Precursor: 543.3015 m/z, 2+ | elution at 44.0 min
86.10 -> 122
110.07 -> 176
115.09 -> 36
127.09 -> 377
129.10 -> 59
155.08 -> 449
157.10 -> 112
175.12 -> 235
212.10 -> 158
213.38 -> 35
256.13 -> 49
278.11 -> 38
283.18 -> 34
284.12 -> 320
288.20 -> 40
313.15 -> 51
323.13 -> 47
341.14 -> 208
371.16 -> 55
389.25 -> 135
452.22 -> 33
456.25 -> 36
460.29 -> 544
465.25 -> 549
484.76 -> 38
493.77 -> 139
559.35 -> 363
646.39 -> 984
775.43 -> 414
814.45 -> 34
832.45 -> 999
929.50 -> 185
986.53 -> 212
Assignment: VGPGESVATLR
Assignment confidence: firm
Other contenders: none
Mods: none
Molecular formula: C46H80N14O16
Intensity explained: 93%
Cleavages seen: 10 of 10
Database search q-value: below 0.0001
Protein: Trehalose 6-phosphate phosphatase (otsB, A0AAD3X4K7)
Residues: 232-242
Neutral mass: 1084.588 Da
Assigned peaks: 86.10 (Imm-L/I), 127.09 (internal GP-CO), 129.10 (a2), 155.08 (internal GP), 157.10 (b2), 175.12 (y1), 212.10 (internal GPG), 284.12 (internal PGE), 288.20 (y2), 341.14 (internal GPGE), 371.16 (internal PGES), 389.25 (y3), 456.25 (y9-H2O²⁺), 460.29 (y4), 465.25 (y9²⁺), 484.76 (y10-H2O²⁺), 493.77 (y10²⁺), 559.35 (y5), 646.39 (y6), 775.43 (y7), 832.45 (y8), 929.50 (y9), 986.53 (y10)

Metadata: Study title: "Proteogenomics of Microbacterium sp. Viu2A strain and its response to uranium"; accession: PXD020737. Material from Microbacterium sp. was analysed. Recorded for this sample: strain: Viu2A. For digestion, trypsin was used. Mass spectrometer: Q Exactive HF.